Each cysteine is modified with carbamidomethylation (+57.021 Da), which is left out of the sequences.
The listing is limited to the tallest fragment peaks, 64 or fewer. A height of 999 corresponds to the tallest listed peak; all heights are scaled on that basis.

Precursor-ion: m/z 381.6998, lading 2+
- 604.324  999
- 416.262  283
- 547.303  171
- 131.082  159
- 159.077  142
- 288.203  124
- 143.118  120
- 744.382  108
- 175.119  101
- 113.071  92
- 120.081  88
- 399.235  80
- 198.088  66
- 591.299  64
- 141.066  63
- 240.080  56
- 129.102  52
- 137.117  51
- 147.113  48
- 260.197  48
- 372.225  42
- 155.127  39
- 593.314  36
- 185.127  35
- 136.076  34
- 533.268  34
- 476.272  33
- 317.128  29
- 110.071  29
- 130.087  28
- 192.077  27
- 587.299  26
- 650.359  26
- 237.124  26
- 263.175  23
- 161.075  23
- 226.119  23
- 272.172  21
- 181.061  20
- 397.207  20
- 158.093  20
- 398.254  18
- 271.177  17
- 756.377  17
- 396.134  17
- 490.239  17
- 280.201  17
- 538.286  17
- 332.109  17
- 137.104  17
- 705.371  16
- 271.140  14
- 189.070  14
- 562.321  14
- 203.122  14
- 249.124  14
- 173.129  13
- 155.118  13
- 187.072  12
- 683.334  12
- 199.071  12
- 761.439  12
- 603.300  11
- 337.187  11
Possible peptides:
  GTGMQIR, 99%
Formula: C30H55N11O10S; Monoisotopic mass: 761.3854 Da; Precursor mass error: -0.5 ppm; Backbone bonds with an ion: 6 of 6; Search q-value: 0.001; From protein: DnaJ homolog subfamily A member 1 (DNAJA1, P31689); Location: 155-161; Order not fixed by the main ion series: none
Peaks accounted for:
y1	175.12
y2	288.20
y3	416.26
y4	547.30
y5	604.32
y6	705.37
b2	159.08
y1-NH3	158.09
y2-NH3	271.18
y3-H2O	398.25
y3-NH3	399.24
y5-NH3	587.30
b2-H2O	141.07
b3-H2O	198.09
a2	131.08
int. GM-CO	161.08
int. GM	189.07
int. GMQ	317.13

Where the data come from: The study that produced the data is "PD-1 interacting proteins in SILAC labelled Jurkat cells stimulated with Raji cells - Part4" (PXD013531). The biological source of the sample is Homo sapiens. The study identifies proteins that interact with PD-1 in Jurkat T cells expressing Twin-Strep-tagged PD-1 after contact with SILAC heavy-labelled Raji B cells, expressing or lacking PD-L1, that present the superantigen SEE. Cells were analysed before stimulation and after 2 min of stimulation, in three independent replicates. The sample: strain: Jurkat T cells with heavy-labelled Raji B cells; material: PD-1-OST affinity-purified complexes from cell lysate; extract: Strep-Tactin affinity purification. Proteolytic enzyme: trypsin. Acquisition instrument: Orbitrap Fusion Lumos. Where isotope peaks gave a fragment's charge, it was converted to its singly charged m/z.